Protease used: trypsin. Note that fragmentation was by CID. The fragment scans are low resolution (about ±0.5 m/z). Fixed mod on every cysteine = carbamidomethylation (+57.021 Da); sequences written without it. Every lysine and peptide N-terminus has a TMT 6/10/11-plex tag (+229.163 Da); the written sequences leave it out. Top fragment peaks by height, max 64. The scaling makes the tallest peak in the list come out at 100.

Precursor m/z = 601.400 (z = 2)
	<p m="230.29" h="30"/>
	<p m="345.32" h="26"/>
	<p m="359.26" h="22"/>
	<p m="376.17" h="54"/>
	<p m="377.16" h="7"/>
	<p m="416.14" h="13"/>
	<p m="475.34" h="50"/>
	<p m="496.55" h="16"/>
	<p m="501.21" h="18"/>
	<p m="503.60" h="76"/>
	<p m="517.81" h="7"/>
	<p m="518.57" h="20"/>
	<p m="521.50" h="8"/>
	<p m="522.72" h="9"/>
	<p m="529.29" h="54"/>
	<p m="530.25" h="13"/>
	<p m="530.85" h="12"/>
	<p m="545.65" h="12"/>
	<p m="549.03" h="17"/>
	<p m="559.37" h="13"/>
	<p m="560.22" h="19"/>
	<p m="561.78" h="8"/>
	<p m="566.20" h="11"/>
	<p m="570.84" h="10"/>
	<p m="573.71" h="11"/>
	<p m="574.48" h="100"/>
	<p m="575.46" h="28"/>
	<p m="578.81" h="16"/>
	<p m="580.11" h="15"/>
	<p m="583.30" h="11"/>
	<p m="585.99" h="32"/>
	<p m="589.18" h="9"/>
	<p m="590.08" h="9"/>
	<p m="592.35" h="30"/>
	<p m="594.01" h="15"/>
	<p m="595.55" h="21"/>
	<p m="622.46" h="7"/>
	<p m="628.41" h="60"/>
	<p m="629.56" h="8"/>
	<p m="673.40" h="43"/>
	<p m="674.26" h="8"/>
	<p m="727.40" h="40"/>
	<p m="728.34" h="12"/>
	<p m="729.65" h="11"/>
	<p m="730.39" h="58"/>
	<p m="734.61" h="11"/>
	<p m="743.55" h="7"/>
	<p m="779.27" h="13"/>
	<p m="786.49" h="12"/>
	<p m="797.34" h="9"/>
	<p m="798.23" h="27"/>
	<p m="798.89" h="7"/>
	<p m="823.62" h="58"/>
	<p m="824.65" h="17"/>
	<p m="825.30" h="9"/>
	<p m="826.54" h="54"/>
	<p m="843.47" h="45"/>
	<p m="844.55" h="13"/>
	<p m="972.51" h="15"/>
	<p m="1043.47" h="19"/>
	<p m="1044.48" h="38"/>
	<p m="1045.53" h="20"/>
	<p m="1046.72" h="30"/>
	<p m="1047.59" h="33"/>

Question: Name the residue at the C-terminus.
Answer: The residue is lysine (K).

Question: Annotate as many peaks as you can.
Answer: {"y3": 574.48, "b4": 628.41, "y1": 376.17, "b6": 826.54, "b3": 529.29, "y2": 475.34, "y6": 843.47, "y4": 673.40, "b5": 727.40, "prec-18(2+)": 592.35, "y3+i": 575.46, "b1": 359.26, "a3": 501.21, "y6+i": 844.55, "b3+i": 530.25, "b2": 416.14, "b5+i": 728.34, "y5": 786.49, "y4+i": 674.26, "b4+i": 629.56, "y1+i": 377.16}

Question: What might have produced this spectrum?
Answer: EGLVVVK
Conf.: near certain
Next best: none

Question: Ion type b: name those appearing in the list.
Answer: b1, b2, b3, b4, b5 and b6.

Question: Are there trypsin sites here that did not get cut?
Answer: There are none.